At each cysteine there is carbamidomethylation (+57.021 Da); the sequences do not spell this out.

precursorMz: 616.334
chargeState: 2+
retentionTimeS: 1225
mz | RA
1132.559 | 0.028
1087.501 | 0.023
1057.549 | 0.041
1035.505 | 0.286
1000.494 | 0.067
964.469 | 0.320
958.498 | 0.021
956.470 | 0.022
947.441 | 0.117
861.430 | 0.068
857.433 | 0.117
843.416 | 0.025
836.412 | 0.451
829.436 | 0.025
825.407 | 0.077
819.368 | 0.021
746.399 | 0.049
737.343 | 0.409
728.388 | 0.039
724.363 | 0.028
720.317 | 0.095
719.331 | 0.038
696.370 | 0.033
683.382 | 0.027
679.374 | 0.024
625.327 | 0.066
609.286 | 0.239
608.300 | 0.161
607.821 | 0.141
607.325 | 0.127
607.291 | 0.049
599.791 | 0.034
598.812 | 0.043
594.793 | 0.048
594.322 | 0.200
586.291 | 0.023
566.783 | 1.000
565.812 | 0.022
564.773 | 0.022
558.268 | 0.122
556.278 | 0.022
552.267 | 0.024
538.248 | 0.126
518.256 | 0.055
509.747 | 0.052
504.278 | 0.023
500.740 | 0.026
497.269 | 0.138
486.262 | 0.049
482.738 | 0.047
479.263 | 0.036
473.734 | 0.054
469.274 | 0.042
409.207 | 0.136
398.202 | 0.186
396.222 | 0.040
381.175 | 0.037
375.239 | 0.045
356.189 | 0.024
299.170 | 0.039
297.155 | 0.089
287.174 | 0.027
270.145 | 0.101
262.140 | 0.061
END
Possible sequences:
* TIRDEIEISR: strong
PTMs: none; Formula: C51H90N16O19; Calculated monoisotopic mass: 1230.6568 Da; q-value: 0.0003; Precursor neutral mass: 1230.653 Da; Residues the ladder does not order: I2-R3, E5-I6, I8-S9
Fragment ions:
  356.189 b(6)-NH3(2+)
  375.239 y(3)
  486.262 b(4)
  504.278 y(4)
  565.812 y(9)(2+)
  607.325 precursor-H2O(2+)
  607.821 precursor-NH3(2+)
  728.388 b(6)
  746.399 y(6)
  829.436 a(7)
  843.416 y(7)-H2O
  857.433 b(7)
  861.430 y(7)
  1000.494 y(8)-NH3
  1057.549 b(9)
Probable second peptide in the scan: TPAQVQAEFDK, 2+, precursor 617.31. Ions: y(2) 262.140, b(3) 270.145, b(4) 398.202, y(3) 409.207, b(5) 497.269, y(4) 538.248, y(5) 609.286, b(6) 625.327, b(7) 696.370, y(6) 737.343, b(8) 825.407, y(7) 836.412, y(8) 964.469, y(9) 1035.505, b(10) 1087.501, y(10) 1132.559

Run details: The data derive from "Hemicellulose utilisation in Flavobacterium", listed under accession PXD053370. Source species: Flavobacterium sp. F52. The sample: strain: DSM2064 (UW101); material: whole cells; medium: minimal A medium with xyloglucan. Enzyme: trypsin. Source instrument: Orbitrap Fusion.